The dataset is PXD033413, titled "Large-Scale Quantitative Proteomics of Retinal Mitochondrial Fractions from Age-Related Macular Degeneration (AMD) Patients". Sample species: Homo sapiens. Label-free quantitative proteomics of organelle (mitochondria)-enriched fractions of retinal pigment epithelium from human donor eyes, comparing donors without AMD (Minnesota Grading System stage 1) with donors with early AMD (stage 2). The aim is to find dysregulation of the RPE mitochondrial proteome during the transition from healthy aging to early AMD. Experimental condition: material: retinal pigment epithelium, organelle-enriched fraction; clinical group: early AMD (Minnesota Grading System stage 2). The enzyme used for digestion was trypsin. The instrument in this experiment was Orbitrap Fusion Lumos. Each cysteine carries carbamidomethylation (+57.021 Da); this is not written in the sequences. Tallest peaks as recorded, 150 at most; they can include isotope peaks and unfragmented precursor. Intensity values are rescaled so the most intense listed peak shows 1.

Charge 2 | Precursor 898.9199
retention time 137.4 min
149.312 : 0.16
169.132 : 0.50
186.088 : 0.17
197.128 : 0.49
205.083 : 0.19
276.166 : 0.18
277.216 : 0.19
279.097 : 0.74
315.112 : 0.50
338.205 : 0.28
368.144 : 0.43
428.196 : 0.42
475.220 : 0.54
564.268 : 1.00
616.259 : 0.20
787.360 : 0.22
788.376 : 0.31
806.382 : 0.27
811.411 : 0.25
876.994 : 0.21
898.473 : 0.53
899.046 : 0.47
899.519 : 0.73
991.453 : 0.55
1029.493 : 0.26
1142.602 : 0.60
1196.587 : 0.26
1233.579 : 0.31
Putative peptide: GQGVYLGMPGCLPVYDA
Certainty: fairly high, 90%
Runners-up: none close
Modified residues: only the fixed ones
Elemental formula: C80H121N19O24S2
Monoisotopic mass: 1795.8273 Da
Matched intensity: 43%
Cleavages seen: 5 of 16
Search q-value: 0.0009
Protein match: Endoplasmic reticulum resident protein 29 (ERP29, P30040)
Position in protein: 147-163
Specificity: one end was not made by the enzyme
Order taken from the database: G1-Q2, G3-M8, P9-L12, P13-V14, D16-A17
Ion assignments:
205.083,y2
368.144,y3
564.268,y5
991.453,y9
186.088,b2
806.382,b8
1233.579,b12
788.376,b8-H2O
315.112,int. PGC
428.196,int. PGCL
475.220,int. PVYD